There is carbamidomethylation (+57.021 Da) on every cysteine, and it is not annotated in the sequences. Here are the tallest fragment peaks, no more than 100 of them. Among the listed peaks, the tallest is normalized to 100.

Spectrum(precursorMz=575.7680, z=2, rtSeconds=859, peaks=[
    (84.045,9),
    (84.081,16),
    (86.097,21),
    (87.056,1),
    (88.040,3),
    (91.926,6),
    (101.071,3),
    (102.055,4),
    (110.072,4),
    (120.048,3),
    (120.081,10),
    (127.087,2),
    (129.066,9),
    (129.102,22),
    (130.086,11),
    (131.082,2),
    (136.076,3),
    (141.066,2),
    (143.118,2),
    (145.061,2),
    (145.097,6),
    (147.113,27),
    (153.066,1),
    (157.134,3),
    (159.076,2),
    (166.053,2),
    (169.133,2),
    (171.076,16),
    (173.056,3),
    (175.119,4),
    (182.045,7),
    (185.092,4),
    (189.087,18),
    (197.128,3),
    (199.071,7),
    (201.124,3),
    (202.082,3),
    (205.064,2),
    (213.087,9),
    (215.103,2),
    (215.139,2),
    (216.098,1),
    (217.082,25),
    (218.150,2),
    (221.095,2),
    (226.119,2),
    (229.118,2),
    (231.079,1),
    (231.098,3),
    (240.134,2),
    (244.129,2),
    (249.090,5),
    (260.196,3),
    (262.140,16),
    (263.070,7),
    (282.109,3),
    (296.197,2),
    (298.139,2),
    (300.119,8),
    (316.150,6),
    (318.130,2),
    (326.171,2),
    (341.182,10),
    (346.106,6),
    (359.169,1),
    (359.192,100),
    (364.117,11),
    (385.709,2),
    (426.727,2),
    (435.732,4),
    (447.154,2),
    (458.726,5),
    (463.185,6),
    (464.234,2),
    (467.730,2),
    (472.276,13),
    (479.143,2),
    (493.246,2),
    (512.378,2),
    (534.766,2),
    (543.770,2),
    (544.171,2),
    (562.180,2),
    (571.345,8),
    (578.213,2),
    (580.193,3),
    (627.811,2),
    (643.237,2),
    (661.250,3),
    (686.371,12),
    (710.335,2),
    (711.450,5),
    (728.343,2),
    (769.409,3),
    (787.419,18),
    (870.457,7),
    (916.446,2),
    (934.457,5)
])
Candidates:
  TDM(ox)TDVLPDK (firm)
Elemental formula: C47H79N11O20S | Monoisotopic mass: 1149.5224 Da | Mass error: -0.8 ppm | Intensity explained: 72% | Bond coverage: 8 of 9 | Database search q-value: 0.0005 | Taxon: Acetivibrio thermocellus | Measured neutral mass: 1149.521 Da | Order not fixed by the main ion series: T1-D2
Ions assigned: y1 147.113; y2 262.140; y3 359.192; y4 472.276; y5 571.345; y6 686.371; y7 787.419; y8 934.457; y8^2 467.730; b2 217.082; b3 364.117; b5 580.193; y1-18 129.102; y1-17 130.086; y2-18 244.129; y3-18 341.182; y7-18 769.409; y8-64 870.457; y8-18 916.446; y8-64^2 435.732; y8-18^2 458.726; b2-18 199.071; b3-64 300.119; b3-18 346.106; b4-18 447.154; b5-18 562.180; b6-18 661.250; b7-64 728.343; a2 189.087; p-64^2 543.770; internal PD-28 185.092; internal PD 213.087; internal DV 215.103; internal M(ox)T-28 221.095; internal M(ox)T-18 231.079; internal M(ox)T 249.090; internal DM(ox) 263.070; internal TDV-18 298.139; internal TDV 316.150; internal LPD 326.171; internal M(ox)TDV 463.185; internal DM(ox)TD 479.143; imm(K-17) 84.081; imm(L/I) 86.097; imm(D) 88.040

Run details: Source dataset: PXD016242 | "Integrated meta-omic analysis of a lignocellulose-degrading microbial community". The sample: organism: SEM1b microbial consortium (Ruminiclostridium thermocellum, Coprothermobacter proteolyticus, Methanothermobacter thermautotrophicus and others); material: cells from culture; medium: spruce cellulose medium; time: 13 h. For digestion, trypsin was used. Peptides were fragmented with HCD and the spectra were recorded on Q Exactive.